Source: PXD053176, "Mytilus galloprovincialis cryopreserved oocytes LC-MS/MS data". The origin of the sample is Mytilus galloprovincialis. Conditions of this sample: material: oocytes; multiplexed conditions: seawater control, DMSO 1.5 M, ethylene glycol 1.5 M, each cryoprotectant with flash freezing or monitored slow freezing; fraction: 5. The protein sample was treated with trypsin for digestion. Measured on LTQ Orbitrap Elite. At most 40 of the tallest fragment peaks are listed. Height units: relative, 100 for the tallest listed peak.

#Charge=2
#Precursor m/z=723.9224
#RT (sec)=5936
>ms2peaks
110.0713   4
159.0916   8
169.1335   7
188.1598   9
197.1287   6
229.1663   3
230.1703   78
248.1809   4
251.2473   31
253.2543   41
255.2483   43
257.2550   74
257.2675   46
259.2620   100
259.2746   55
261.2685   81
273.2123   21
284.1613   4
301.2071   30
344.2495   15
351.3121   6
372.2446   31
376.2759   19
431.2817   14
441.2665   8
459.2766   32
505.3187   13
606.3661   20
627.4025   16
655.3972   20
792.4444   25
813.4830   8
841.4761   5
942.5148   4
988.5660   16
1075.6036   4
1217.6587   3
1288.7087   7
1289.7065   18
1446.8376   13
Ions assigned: [(376.2759, "y1"), (505.3187, "y2"), (606.3661, "y3"), (792.4444, "y4"), (988.5660, "y6"), (1075.6036, "y7"), (301.2071, "b1"), (372.2446, "b2"), (459.2766, "b3"), (655.3972, "b5"), (841.4761, "b6"), (441.2665, "b3-H2O"), (273.2123, "a1"), (344.2495, "a2"), (431.2817, "a3"), (627.4025, "a5"), (813.4830, "a6"), (1446.8376, "parent"), (284.1613, "internal SPV"), (159.0916, "Imm-W"), (230.1703, "cleaved tag")]
Top hit: [TMT6plex]-AASPVWTEK[TMT6plex]
Probability correct: 0.99
Modifications: a TMT 6/10/11-plex tag on the N-terminus and a TMT 6/10/11-plex tag on K9
Elemental formula: C61[13C]8H109N13[15N]2O18
Monoisotopic mass: 1445.8284 Da
Share of listed intensity explained: 42%
Cleavages seen: 7 of 8
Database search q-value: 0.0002
Protein: DUF268 domain-containing protein (MGAL_10B077096, A0A8B6BU56)
Position in protein: 164-172
Precursor neutral mass: 1445.830 Da
Residues the ladder does not order: P4-V5